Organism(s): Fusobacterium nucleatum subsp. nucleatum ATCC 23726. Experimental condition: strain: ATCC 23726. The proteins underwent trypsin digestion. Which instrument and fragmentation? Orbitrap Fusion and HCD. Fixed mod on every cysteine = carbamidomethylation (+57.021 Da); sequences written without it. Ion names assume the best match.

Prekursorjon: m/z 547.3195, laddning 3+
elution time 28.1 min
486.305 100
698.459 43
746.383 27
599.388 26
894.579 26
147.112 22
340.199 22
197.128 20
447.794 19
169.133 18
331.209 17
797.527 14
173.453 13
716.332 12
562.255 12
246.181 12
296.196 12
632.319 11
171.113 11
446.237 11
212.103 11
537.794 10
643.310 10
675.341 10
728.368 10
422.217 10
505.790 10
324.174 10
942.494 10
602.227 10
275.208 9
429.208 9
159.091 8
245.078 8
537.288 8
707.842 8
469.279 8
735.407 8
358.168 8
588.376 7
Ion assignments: y4 486.305 | y6 698.459 | y5 599.388 | y8 894.579 | y1 147.112 | internal-PNK 340.199 | internal-PV 197.128 | y8(2+) 447.794 | internal-PV-CO 169.133 | y7 797.527 | b4 562.255 | internal-PVV 296.196 | internal-PN 212.103 | b5 675.341 | b6-H2O 728.368 | b7(2+) 422.217 | b8 942.494 | y2 275.208 | internal-DE 245.078 | y4-NH3 469.279
Top candidate: [Acetyl]-FKDEIAPVVIPNKK 85%
Modifications: acetylation on the N-terminus
Molecular formula: C77H126N18O21
Monoisotopic mass: 1638.9345 Da
Precursor mass error: +1.3 ppm
Protein: Acetyl-CoA C-acetyltransferase (atoB, D5RE94)
Protein's organism: Fusobacterium nucleatum
Neutral mass: 1638.937 Da
Order taken from the database: F1-E4, P11-N12